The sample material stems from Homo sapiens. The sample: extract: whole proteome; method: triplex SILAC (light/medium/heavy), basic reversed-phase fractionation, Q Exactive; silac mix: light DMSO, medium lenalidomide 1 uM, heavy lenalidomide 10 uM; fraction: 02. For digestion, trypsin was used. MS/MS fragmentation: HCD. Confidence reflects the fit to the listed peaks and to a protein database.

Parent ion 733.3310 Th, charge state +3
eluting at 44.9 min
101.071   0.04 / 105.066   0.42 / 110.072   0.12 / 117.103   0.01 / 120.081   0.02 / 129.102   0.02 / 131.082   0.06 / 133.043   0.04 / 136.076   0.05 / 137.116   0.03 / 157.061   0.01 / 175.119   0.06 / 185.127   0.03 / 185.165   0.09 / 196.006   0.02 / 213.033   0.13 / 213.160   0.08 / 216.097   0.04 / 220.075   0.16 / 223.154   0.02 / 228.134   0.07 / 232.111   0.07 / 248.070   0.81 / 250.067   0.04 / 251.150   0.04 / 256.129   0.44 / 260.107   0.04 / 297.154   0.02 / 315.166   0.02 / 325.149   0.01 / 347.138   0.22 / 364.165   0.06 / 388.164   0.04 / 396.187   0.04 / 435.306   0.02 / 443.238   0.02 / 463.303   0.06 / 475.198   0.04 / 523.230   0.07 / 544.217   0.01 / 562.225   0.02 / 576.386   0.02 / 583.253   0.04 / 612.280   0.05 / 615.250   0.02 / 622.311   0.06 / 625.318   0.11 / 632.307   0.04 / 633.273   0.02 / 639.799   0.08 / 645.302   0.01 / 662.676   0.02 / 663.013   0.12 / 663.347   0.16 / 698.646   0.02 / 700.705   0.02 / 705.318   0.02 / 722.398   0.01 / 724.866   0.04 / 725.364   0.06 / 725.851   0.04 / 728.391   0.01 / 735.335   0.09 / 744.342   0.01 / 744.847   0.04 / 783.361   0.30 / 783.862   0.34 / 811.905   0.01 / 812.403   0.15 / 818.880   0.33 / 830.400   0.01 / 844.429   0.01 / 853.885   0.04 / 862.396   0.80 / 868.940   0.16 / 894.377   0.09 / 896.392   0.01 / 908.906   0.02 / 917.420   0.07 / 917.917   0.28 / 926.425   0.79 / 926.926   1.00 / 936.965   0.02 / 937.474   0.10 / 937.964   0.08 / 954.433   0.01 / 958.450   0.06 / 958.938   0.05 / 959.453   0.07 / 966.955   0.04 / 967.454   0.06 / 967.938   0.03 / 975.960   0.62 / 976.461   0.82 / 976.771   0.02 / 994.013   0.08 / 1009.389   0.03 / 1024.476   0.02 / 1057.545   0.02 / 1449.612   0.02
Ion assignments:
175.119,y(1) +R
523.230,y(4) +SC(cam)T
894.377,y(7) +QNE
1009.389,y(8) +D
583.253,y(9)^2+ +R
639.799,y(10)^2+ +L
705.318,y(11)^2+ +M
783.361,y(13)^2+ +VG
818.880,y(14)^2+ +A
862.396,y(15)^2+ +S
926.425,y(16)^2+ +Q
975.960,y(17)^2+ +V
248.070,b(2) +SC(cam)
347.138,b(3) +V
475.198,b(4) +Q
562.225,b(5) +S
633.273,b(6) +A
1449.612,y(12)-17
853.885,y(15)-17^2+
917.420,y(16)-18^2+
917.917,y(16)-17^2+
966.955,y(17)-18^2+
967.454,y(17)-17^2+
544.217,b(5)-18
615.250,b(6)-18
220.075,a(2)
216.097,int QS
228.134,int VQ
232.111,int C(cam)V-28
260.107,int C(cam)V
297.154,int VQS-18
315.166,int VQS
388.164,int C(cam)VQ
101.071,Q immonium
133.043,C(cam) immonium
783.862,y(13)^2+ 13C
926.926,y(16)^2+ 13C
976.461,y(17)^2+ 13C
Best candidate: SC(cam)VQSAVGMLRDQNESC(cam)TR
Certainty: very high
Modifications: carbamidomethylation on C2 and carbamidomethylation on C17; Formula: C84H144N30O33S3; Monoisotopic mass: 2196.9674 Da; Precursor error: +1.7 ppm; Matched intensity: 67%; Cleavages seen: 12 of 18; Organism: Homo sapiens; Measured neutral mass: 2196.971 Da